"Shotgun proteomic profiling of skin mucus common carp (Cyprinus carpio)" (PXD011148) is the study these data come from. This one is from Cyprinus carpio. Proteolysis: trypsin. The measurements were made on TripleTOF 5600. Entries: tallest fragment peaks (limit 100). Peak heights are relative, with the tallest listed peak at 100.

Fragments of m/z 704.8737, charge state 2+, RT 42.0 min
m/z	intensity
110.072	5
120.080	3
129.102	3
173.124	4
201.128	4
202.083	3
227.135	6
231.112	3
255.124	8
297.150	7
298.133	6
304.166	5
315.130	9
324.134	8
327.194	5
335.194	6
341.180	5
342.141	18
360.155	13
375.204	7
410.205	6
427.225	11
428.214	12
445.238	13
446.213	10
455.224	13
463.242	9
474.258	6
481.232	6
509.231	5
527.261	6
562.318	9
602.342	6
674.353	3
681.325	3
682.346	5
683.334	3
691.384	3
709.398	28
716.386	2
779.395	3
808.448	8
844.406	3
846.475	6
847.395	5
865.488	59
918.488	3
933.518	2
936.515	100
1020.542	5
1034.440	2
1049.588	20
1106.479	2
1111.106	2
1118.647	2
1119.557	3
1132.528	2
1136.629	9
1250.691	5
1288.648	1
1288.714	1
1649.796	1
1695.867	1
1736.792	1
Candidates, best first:
- GTNSIAGVFVQSTK | high
Modifications: none
Elemental formula: C61H101N17O21
Calculated mass: 1407.7358 Da
Precursor error: -2.1 ppm
Explained intensity: 65%
Cleavages seen: 10 of 13
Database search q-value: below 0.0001
Residues the ladder does not order: G1-T2, S12-K14
Matched peaks: 335.194 y3, 463.242 y4, 562.318 y5, 709.398 y6, 808.448 y7, 865.488 y8, 936.515 y9, 1049.588 y10, 1136.629 y11, 1250.691 y12, 360.155 b4, 129.102 y1-H2O, 445.238 y4-H2O, 691.384 y6-H2O, 918.488 y9-H2O, 342.141 b4-H2O, 455.224 b5-H2O, 682.346 b8-H2O, 683.334 b8-NH3, 202.083 NS internal, 304.166 GVF internal, 375.204 FVQ internal, 120.080 F immonium